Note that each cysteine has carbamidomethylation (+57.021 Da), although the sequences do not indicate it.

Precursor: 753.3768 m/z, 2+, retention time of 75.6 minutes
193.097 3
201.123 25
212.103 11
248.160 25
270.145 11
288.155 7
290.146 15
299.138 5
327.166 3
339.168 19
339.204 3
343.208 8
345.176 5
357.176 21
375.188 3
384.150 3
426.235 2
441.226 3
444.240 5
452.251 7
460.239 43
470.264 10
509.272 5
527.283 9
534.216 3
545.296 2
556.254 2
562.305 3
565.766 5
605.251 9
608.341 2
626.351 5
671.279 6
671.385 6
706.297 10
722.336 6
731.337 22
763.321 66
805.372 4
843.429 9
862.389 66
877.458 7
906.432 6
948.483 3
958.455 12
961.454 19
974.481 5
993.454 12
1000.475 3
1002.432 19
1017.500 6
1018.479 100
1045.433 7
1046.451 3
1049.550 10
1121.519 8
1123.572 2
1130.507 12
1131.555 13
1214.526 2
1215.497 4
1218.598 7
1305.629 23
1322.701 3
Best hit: SISSIGVVGTAEDN(+0.98)R (99%)
Modifications: deamidation on N14
Interpreted peaks:
mz,ion
290.15,y2
534.22,y4
605.25,y5
706.30,y6
763.32,y7
862.39,y8
961.45,y9
1018.48,y10
1131.56,y11
1218.60,y12
1305.63,y13
201.12,b2
288.16,b3
375.19,b4
545.30,b6
1000.48,y10-H2O
270.15,b3-H2O
357.18,b4-H2O
470.26,b5-H2O
527.28,b6-H2O
626.35,b7-H2O
345.18,int. SSIG

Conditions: The sample was obtained from Homo sapiens. Recorded for this sample: run type: fraction series; material: cell lysate tryptic digest; method: 2D SCX-RP UHPLC-MS/MS, long gradients; fraction: SCX 10 mM salt step. The peptide ions were fragmented by HCD.